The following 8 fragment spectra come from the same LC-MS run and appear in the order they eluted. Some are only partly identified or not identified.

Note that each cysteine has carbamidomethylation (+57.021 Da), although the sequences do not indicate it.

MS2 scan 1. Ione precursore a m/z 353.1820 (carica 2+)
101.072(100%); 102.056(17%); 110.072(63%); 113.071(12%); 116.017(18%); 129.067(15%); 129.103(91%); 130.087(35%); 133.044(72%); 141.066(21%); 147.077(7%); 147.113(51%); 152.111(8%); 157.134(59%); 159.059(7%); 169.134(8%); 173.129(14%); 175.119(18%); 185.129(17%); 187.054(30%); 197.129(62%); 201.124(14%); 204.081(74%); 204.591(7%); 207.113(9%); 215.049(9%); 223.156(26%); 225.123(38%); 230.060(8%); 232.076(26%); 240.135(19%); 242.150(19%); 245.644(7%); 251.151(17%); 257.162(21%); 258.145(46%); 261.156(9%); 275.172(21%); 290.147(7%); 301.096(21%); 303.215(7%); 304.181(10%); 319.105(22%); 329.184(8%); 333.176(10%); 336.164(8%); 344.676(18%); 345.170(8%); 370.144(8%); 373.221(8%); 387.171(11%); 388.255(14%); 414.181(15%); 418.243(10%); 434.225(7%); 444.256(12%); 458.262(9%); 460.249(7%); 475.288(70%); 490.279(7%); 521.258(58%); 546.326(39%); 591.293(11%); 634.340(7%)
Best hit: TGSQANK (confidence 0.40); ASSQANK (confidence 0.25); GGDISQK via the M+1 peak (confidence 0.10)
The evidence is split between these peptides.
Assigned peaks for the first candidate: y1+ = 147.113, y2+ = 261.156, y4+ = 460.249, y1-H2O+ = 129.103, y1-NH3+ = 130.087, b2-H2O+ = 141.066, immonium Q = 101.072

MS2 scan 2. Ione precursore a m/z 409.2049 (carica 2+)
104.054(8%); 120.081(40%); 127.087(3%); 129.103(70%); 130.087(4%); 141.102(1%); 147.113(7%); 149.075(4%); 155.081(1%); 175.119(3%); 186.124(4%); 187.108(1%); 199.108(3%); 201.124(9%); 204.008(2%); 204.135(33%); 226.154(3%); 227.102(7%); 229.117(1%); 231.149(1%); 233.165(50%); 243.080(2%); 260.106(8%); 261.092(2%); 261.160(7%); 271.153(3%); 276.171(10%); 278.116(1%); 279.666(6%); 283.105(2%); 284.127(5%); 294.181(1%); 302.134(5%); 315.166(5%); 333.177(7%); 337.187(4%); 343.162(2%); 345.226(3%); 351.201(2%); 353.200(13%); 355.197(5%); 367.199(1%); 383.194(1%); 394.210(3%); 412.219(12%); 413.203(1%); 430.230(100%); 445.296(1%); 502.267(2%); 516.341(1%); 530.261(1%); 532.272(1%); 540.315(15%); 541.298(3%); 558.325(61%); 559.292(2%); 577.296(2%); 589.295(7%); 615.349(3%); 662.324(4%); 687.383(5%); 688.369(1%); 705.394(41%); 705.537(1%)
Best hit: EVGQAEGK (confidence 0.90)
Precursor error: -3.1 ppm; Organism: Homo sapiens; Order not shown by the fragments: Q4-A5
Assigned peaks: y1+ = 147.113, y2+ = 204.135, y3+ = 333.177, y5+ = 532.272, y6+ = 589.295, y7+ = 688.369, b2+ = 229.117, y1-H2O+ = 129.103, y1-NH3+ = 130.087, y2-H2O+ = 186.124, y2-NH3+ = 187.108, y3-H2O+ = 315.166, a2+ = 201.124

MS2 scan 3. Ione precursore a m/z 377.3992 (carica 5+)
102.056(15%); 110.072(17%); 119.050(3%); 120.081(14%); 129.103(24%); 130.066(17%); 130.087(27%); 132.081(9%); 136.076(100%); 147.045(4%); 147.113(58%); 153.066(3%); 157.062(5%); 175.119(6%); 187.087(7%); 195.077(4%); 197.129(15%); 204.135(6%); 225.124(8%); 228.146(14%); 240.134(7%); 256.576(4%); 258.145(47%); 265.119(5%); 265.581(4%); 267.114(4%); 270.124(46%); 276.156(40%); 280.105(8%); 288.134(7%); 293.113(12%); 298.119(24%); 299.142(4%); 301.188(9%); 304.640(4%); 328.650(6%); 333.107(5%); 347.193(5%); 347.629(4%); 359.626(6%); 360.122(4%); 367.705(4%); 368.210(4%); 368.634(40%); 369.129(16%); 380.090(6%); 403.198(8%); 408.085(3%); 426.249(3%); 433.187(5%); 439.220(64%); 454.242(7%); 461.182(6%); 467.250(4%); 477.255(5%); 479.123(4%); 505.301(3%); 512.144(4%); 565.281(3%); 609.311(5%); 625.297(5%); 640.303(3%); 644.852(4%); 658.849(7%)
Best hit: RAPEPRPEFHVHEPGK (confidence 0.99)
Precursor error: -0.1 ppm; Organism: Homo sapiens; Order not shown by the fragments: R1-A2, P3-E4, P5-E8, F9-H10, H12-E13
Assigned peaks: y1+ = 147.113, y2+ = 204.135, y3+ = 301.188, y12+++ = 477.255, b2+ = 228.146, b4+ = 454.242, b8++ = 467.250, b10++ = 609.311, b11++ = 658.849, y1-H2O+ = 129.103, y1-NH3+ = 130.087, a4+ = 426.249, immonium E = 102.056, immonium H = 110.072, immonium F = 120.081

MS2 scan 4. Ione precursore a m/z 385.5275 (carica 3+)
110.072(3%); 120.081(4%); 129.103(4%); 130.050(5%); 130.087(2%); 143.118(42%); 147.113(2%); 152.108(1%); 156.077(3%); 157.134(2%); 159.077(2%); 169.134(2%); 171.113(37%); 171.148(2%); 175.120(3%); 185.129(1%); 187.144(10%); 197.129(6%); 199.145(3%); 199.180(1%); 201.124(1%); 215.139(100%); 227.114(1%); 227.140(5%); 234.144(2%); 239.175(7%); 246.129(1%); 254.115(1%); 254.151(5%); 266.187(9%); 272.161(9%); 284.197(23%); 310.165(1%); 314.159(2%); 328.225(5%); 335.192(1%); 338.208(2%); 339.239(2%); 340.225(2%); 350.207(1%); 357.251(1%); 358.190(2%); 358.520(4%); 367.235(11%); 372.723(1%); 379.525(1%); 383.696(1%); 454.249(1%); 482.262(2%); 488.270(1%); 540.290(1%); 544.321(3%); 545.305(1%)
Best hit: QLM[Oxidation]FHFTSK (confidence 0.90)
Precursor error: +1.4 ppm; Organism: Homo sapiens; Order not shown by the fragments: Q1-M3
Assigned peaks: y1+ = 147.113, y2+ = 234.144, y3+ = 335.192, y4+ = 482.262, y5++ = 310.165, y6++ = 383.696, y1-H2O+ = 129.103, y1-NH3+ = 130.087, precursor-H2O+++ = 379.525, immonium H = 110.072, immonium F = 120.081

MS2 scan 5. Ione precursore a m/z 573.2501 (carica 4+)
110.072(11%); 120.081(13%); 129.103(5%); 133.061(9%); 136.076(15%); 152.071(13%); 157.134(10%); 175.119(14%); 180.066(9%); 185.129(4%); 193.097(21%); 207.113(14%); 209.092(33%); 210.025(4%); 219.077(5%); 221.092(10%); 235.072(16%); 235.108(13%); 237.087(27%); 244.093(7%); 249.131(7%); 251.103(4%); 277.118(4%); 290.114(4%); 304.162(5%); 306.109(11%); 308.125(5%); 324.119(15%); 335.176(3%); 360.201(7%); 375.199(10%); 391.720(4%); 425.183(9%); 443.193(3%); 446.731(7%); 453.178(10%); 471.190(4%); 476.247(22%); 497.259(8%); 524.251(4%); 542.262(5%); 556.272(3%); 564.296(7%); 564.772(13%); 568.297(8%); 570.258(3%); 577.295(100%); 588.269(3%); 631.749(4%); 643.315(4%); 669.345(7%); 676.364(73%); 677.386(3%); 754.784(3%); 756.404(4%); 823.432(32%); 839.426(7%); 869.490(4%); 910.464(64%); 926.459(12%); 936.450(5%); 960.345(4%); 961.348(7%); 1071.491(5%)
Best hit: DQFHTHEGYM[Oxidation]MDLTAHQGR (confidence 0.75); DQFHTHEGYMM[Oxidation]DLTAHQGR (confidence 0.15)
These differ only in where the modification sits.
Organism: Homo sapiens
Assigned peaks for the first candidate: y1+ = 175.119, y3+ = 360.201, y4+ = 497.259, y4++ = 249.131, y5+ = 568.297, y6+ = 669.345, y6++ = 335.176, y7++ = 391.720, y10++ = 588.269, b2+ = 244.093, b10++ = 631.749, b12++ = 754.784, y10-CH4SO++ = 556.272, immonium H = 110.072, immonium F = 120.081, immonium Y = 136.076

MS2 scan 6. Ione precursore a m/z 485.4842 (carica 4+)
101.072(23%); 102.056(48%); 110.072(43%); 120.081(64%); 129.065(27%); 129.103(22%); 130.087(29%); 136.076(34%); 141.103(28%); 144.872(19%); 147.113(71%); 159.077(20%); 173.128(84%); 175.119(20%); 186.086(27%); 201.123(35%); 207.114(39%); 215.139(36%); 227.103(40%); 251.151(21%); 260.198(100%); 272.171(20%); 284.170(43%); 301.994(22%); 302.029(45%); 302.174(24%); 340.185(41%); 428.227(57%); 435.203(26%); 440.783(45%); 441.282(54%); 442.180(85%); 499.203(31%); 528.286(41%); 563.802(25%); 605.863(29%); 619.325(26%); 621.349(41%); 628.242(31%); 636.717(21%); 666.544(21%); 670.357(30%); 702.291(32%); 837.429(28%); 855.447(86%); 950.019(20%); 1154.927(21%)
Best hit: M[Oxidation]FFGEGQASLSFSHLHK (confidence 0.99)
Precursor error: -0.9 ppm; Organism: Homo sapiens; Order not shown by the fragments: M1-F3, G6-Q7, S9-L10, S11-F12, S13-L15
Assigned peaks: y1+ = 147.113, y2+ = 284.170, y5+ = 621.349, y7+ = 855.447, y7++ = 428.227, y9++ = 528.286, y10++ = 563.802, b3+ = 442.180, b4+ = 499.203, b5+ = 628.242, y1-H2O+ = 129.103, y1-NH3+ = 130.087, y5-H2O++ = 302.174, y7-H2O+ = 837.429, y11-NH3++ = 619.325, b4-CH4SO+ = 435.203, int(AS) = 159.077, int(SL-CO) = 173.128, int(GQ) = 186.086, int(SL) = 201.123, int(HL) = 251.151, immonium Q = 101.072, immonium E = 102.056, immonium H = 110.072, immonium F = 120.081

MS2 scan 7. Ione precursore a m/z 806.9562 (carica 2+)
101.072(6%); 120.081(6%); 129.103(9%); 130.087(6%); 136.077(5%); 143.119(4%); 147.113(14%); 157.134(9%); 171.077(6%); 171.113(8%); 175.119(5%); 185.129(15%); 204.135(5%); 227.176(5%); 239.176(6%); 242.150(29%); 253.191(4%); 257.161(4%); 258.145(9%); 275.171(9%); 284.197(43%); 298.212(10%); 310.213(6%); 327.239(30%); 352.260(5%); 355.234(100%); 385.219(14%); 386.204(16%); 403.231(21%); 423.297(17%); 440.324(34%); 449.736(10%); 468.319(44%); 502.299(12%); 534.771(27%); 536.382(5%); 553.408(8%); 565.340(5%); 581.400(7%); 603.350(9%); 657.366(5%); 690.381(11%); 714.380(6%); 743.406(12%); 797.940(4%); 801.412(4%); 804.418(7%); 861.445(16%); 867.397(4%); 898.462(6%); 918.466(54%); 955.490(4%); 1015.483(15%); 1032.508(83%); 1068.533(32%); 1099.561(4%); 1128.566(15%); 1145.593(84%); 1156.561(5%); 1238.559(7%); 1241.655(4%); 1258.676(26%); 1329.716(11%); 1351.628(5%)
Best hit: LGIAILNGGNSTVQQK (confidence 0.99)
Precursor error: +2.1 ppm; Organism: Homo sapiens; Order not shown by the fragments: L1-G2
Assigned peaks: y1+ = 147.113, y2+ = 275.171, y3+ = 403.231, y4+ = 502.299, y5+ = 603.350, y6+ = 690.381, y7+ = 804.418, y8+ = 861.445, y9+ = 918.466, y10+ = 1032.508, y11+ = 1145.593, y12+ = 1258.676, y13+ = 1329.716, b2+ = 171.113, b3+ = 284.197, b4+ = 355.234, b5+ = 468.319, b6+ = 581.400, y1-H2O+ = 129.103, y1-NH3+ = 130.087, y2-H2O+ = 257.161, y2-NH3+ = 258.145, y3-H2O+ = 385.219, y3-NH3+ = 386.204, y10-NH3+ = 1015.483, y11-NH3+ = 1128.566, y12-NH3+ = 1241.655, a2+ = 143.119, a4+ = 327.239, a5+ = 440.324, a6+ = 553.408, int(IA-CO) = 157.134, int(IA) = 185.129, int(IL) = 227.176, int(GIA) = 242.150, int(IAI) = 298.212, immonium Q = 101.072

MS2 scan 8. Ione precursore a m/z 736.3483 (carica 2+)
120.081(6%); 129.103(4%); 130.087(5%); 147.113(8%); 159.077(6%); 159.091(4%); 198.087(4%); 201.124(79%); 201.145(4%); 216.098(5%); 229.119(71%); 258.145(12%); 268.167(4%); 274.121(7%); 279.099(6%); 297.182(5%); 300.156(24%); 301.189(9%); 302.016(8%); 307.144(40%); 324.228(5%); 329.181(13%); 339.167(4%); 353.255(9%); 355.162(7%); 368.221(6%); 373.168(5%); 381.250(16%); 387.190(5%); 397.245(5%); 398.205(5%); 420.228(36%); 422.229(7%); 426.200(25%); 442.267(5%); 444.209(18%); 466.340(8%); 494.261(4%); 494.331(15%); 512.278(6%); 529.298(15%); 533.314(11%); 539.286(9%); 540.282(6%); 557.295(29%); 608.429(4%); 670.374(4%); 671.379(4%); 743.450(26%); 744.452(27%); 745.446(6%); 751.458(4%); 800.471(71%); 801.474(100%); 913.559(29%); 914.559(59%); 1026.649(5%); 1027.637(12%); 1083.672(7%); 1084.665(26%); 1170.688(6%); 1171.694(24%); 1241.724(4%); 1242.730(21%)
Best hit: TVALGSNVEFM[Oxidation]CK (confidence 0.90)
Precursor error: -1.8 ppm; Organism: Homo sapiens; Order not shown by the fragments: T1-V2, A3-G5, N7-M11
Assigned peaks: y1+ = 147.113, y2+ = 307.144, b2+ = 201.124, b5+ = 442.267, b6+ = 529.298, y1-H2O+ = 129.103, y1-NH3+ = 130.087, immonium F = 120.081

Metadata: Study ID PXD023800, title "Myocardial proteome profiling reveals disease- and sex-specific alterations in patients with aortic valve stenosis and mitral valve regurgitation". The material is from Homo sapiens. Enzyme: trypsin. Frag. method: HCD.